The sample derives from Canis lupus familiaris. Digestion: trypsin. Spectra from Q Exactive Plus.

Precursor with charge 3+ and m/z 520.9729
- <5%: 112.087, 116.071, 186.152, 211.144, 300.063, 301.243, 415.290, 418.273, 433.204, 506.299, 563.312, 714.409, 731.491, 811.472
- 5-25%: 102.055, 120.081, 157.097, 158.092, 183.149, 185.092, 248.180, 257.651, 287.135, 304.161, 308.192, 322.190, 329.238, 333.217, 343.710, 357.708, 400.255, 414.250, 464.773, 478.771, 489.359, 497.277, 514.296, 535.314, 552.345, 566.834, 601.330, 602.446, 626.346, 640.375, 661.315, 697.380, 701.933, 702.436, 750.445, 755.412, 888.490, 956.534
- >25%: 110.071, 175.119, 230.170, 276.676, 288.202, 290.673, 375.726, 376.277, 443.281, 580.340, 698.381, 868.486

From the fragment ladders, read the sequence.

Precursor: m/z 520.9729; charge: 3+; neutral mass: 1559.897 Da.

y series | from C-terminus | start H2O + H+ (19.018):
y1 175.119: +156.101 = R
y2 304.161: +129.042 = E
y4 514.296: +210.135 = a gap that fits L/I + P (order open)
y5 601.330: +87.034 = S
y6 698.381: +97.051 = P
y7 811.472: +113.091 = L/I
y8 868.486: +57.014 = G
From the end of the y ladder to the whole peptide (MH+): 692.42 = a gap (residues unknown)

Start at 1.007 (a proton) and follow the b series from the N-terminus:
b1 329.238: +328.231 = V with the terminal +229.16
b2 443.281: +114.043 = N
b3 580.340: +137.059 = H
b5 750.445: +170.105 = a gap that fits A + V, or G + L/I (order open)

b 580.340 plus y 868.486 differs from the neutral mass plus two protons by 113.09 = L/I

Result: (+229.16)-VNHLGLPS(210.135 Da)ER, incomplete where a mass is shown. I and L are not distinguished.

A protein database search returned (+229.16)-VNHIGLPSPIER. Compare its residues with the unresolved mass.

PI weighs 210.137, for the gap of 210.135.
Whole peptide: calculated 1559.899 Da, measured 1559.897.

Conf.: confident
Marked peaks:
* 102.055 = immonium E
* 110.071 = immonium H
* 112.087 = immonium R-NH3
* 157.097 = int. PS-CO
* 158.092 = y1-NH3
* 175.119 = y1
* 183.149 = int. LP-CO
* 185.092 = int. PS
* 211.144 = int. LP
* 230.170 = tag ion
* 257.651 = y4^2
* 287.135 = y2-NH3
* 290.673 = b3^2
* 301.243 = a1
* 304.161 = y2
* 329.238 = b1
* 375.726 = b5^2
* 415.290 = a2
* 443.281 = b2
* 514.296 = y4
* 552.345 = a3
* 563.312 = b3-NH3
* 580.340 = b3
* 601.330 = y5
* 698.381 = y6
* 750.445 = b5
* 811.472 = y7
* 868.486 = y8